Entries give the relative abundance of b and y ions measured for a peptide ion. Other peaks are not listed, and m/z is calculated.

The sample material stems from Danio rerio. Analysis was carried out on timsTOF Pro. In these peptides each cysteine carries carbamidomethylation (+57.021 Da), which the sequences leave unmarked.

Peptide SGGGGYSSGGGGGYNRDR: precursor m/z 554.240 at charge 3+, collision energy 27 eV
#1 290.146; 171 [y2]
#2 316.125; 97 [b5]
#3 390.691; 154 [y6++]
#4 447.712; 149 [y8++]
#5 476.223; 174 [y9++]
#6 479.188; 132 [b6]
#7 504.734; 326 [y10++]
#8 548.250; 445 [y11++]
#9 560.290; 114 [y4]
#10 566.221; 134 [b7]
#11 591.766; 999 [y12++]
#12 653.253; 119 [b8]
#13 673.298; 651 [y13++]
#14 701.808; 475 [y14++]
#15 730.319; 552 [y15++]
#16 758.830; 440 [y16++]
#17 780.375; 89 [y6]
#18 787.341; 236 [y17++]
#19 837.396; 107 [y7]
#20 951.439; 27 [y9]
#21 1008.461; 22 [y10]

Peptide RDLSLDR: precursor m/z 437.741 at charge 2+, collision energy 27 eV
#1 290.146; 500 [y2]
#2 385.219; 787 [b3]
#3 403.230; 724 [y3]
#4 472.251; 974 [b4]
#5 490.262; 737 [y4]
#6 585.336; 487 [b5]
#7 603.346; 337 [y5]
#8 700.362; 549 [b6]
#9 718.373; 999 [y6]

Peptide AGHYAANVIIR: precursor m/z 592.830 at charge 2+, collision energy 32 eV
#1 266.125; 636 [b3]
#2 288.203; 481 [y2]
#3 401.287; 82 [y3]
#4 429.188; 545 [b4]
#5 500.225; 372 [b5]
#6 500.355; 363 [y4]
#7 571.262; 209 [b6]
#8 614.398; 509 [y5]
#9 685.305; 390 [b7]
#10 685.436; 618 [y6]
#11 756.473; 999 [y7]
#12 784.374; 218 [b8]
#13 919.536; 372 [y8]
#14 1056.595; 182 [y9]

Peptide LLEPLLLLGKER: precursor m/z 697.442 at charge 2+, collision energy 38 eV
#1 356.218; 866 [b3]
#2 432.257; 488 [y3]
#3 489.278; 910 [y4]
#4 602.362; 999 [y5]
#5 715.446; 888 [y6]
#6 828.530; 488 [y7]
#7 1038.667; 244 [y9]
#8 1167.710; 621 [y10]

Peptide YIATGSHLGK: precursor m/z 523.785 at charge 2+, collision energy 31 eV
#1 277.155; 336 [b2]
#2 317.218; 216 [y3]
#3 348.192; 67 [b3]
#4 454.277; 149 [y4]
#5 541.309; 336 [y5]
#6 598.331; 306 [y6]
#7 699.378; 239 [y7]
#8 730.352; 171 [b7]
#9 770.416; 999 [y8]
#10 883.500; 97 [y9]

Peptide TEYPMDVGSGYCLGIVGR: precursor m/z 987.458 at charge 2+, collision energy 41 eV
#1 231.098; 572 [b2]
#2 232.140; 188 [y2]
#3 331.209; 514 [y3]
#4 394.161; 579 [b3]
#5 444.293; 304 [y4]
#6 491.214; 630 [b4]
#7 501.314; 999 [y5]
#8 614.398; 340 [y6]
#9 622.254; 203 [b5]
#10 737.281; 275 [b6]
#11 774.429; 463 [y7]
#12 836.349; 188 [b7]
#13 893.371; 304 [b8]
#14 937.492; 166 [y8]
#15 980.403; 203 [b9]
#16 994.514; 326 [y9]
#17 1081.546; 72 [y10]
#18 1138.567; 210 [y11]
#19 1237.636; 166 [y12]
#20 1352.663; 80 [y13]

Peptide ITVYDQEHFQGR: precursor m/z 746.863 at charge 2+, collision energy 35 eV
#1 215.139; 240 [b2]
#2 232.140; 207 [y2]
#3 314.207; 203 [b3]
#4 360.199; 528 [y3]
#5 477.271; 212 [b4]
#6 507.267; 999 [y4]
#7 592.298; 236 [b5]
#8 644.326; 47 [y5]
#9 720.356; 90 [b6]
#10 773.369; 221 [y6]
#11 849.399; 424 [b7]
#12 901.427; 320 [y7]
#13 986.458; 42 [b8]
#14 1016.454; 151 [y8]
#15 1133.526; 61 [b9]
#16 1179.518; 396 [y9]
#17 1261.585; 90 [b10]
#18 1278.586; 155 [y10]

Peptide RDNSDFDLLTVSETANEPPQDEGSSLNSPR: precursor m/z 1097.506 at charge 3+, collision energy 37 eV
#1 272.172; 415 [y2]
#2 359.204; 999 [y3]
#3 473.247; 246 [y4]
#4 586.331; 338 [y5]
#5 589.278; 615 [b10++]
#6 638.812; 377 [b11++]
#7 673.363; 446 [y6]
#8 692.329; 745 [y13++]
#9 735.306; 200 [b6]
#10 746.849; 361 [b13++]
#11 756.850; 307 [y14++]
#12 797.373; 92 [b14++]
#13 813.871; 169 [y15++]
#14 817.416; 230 [y8]
#15 832.892; 92 [b15++]
#16 850.333; 200 [b7]
#17 889.913; 430 [b16++]
#18 899.914; 446 [y17++]
#19 946.459; 161 [y9]
#20 954.435; 292 [b17++]
#21 963.417; 85 [b8]
#22 964.435; 315 [y18++]
#23 1002.961; 230 [b18++]
#24 1007.951; 384 [y19++]
#25 1057.485; 330 [y20++]
#26 1061.486; 192 [y10]
#27 1076.501; 192 [b9]
#28 1108.009; 277 [y21++]
#29 1115.517; 269 [b20++]
#30 1177.548; 154 [b10]
#31 1276.617; 69 [b11]
#32 1309.578; 246 [b24++]
#33 1353.094; 69 [b25++]
#34 1383.650; 146 [y13]
#35 1466.658; 254 [b27++]
#36 1510.192; 569 [y28++]
#37 1512.693; 85 [y14]

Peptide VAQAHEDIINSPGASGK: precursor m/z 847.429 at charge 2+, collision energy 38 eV
#1 299.171; 703 [b3]
#2 362.203; 352 [y4]
#3 370.208; 183 [b4]
#4 419.225; 380 [y5]
#5 507.267; 141 [b5]
#6 516.278; 520 [y6]
#7 603.310; 520 [y7]
#8 636.310; 197 [b6]
#9 717.353; 394 [y8]
#10 751.337; 338 [b7]
#11 830.437; 450 [y9]
#12 864.421; 295 [b8]
#13 943.521; 338 [y10]
#14 977.505; 183 [b9]
#15 1058.548; 999 [y11]